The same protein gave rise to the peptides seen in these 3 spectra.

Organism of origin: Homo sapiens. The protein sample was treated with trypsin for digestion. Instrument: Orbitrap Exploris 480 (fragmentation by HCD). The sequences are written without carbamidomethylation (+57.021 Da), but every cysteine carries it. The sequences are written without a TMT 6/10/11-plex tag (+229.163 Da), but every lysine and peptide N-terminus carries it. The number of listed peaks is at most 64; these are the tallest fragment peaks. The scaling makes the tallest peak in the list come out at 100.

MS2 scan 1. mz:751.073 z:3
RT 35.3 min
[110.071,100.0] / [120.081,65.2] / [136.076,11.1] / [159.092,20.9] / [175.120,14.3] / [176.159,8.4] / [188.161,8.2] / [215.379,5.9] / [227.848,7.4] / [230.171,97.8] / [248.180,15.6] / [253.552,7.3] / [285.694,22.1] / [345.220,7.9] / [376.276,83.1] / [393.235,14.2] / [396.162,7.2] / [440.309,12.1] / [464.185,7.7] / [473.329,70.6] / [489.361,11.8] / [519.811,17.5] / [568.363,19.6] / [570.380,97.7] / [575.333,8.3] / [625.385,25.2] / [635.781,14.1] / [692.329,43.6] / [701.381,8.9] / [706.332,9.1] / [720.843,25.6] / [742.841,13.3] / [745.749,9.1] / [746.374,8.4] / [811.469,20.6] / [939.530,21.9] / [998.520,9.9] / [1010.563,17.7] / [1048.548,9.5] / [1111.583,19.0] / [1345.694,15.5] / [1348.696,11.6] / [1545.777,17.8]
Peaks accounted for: 110.071 (immonium H) | 120.081 (immonium F) | 159.092 (immonium W) | 230.171 (intact tag) | 285.694 (y3^2+) | 376.276 (y1) | 440.309 (b2) | 473.329 (y2) | 568.363 (b3) | 570.380 (y3) | 625.385 (b4) | 811.469 (b5) | 939.530 (b6) | 1010.563 (b7)
Peptide call: PLQGWQATFGGGDHPPK, 0.99

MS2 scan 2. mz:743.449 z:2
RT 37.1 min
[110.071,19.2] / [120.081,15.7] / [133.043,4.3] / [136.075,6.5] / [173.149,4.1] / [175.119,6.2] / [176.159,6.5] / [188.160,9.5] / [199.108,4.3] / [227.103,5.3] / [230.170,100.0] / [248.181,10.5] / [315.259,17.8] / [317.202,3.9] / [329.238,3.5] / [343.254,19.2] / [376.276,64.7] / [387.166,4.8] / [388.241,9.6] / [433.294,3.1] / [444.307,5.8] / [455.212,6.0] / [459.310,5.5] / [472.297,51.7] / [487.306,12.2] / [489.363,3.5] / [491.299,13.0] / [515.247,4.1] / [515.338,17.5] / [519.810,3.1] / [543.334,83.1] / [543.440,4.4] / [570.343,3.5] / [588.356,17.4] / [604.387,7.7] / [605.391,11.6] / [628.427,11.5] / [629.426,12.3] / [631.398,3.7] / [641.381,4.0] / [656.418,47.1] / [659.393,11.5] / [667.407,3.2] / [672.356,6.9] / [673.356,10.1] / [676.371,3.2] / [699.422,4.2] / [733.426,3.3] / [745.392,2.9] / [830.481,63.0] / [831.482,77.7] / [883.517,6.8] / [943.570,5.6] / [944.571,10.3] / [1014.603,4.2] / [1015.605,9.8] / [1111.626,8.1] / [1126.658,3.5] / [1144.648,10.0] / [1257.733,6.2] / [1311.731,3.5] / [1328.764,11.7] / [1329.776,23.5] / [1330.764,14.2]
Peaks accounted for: 199.108 (int(PQ(+0.98)-CO)) | 227.103 (int(PQ(+0.98))) | 230.170 (intact tag) | 315.259 (a1) | 343.254 (b1) | 376.276 (y1) | 455.212 (int(PQ(+0.98)ID)) | 472.297 (b2) | 491.299 (y2) | 515.338 (a3) | 543.334 (b3) | 604.387 (y3) | 628.427 (a4) | 656.418 (b4) | 733.426 (y4) | 830.481 (y5) | 943.570 (y6) | 1014.603 (y7)
Peptide call: IEAIPQ(+0.98)IDK, 0.99

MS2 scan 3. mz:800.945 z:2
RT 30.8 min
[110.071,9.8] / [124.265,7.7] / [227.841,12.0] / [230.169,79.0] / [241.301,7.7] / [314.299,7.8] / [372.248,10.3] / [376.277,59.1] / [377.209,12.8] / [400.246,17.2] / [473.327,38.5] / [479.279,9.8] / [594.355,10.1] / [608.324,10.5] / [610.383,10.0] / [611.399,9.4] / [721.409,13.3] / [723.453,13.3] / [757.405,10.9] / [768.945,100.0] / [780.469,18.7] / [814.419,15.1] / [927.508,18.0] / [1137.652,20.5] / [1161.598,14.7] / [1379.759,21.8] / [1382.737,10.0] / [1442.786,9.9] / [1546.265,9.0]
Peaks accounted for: 230.169 (intact tag) | 376.277 (y1) | 377.209 (b1) | 594.355 (y2) | 757.405 (y3) | 768.945 (p-CH4SO^2+) | 814.419 (y4) | 927.508 (y5) | 1137.652 (y7)
Peptide call: M(+15.99)SPILGYW(+31.99)K, 0.90

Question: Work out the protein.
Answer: Glutathione S-transferase class-mu 26 kDa isozyme (P08515, Schistosoma japonicum).

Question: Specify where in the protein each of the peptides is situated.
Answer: MSPILGYWK (1-9), IEAIPQIDK (183-191), PLQGWQATFGGGDHPPK (202-218).

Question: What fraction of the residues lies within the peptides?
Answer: The sequence coverage is 35 of 218 residues, equal to 16%.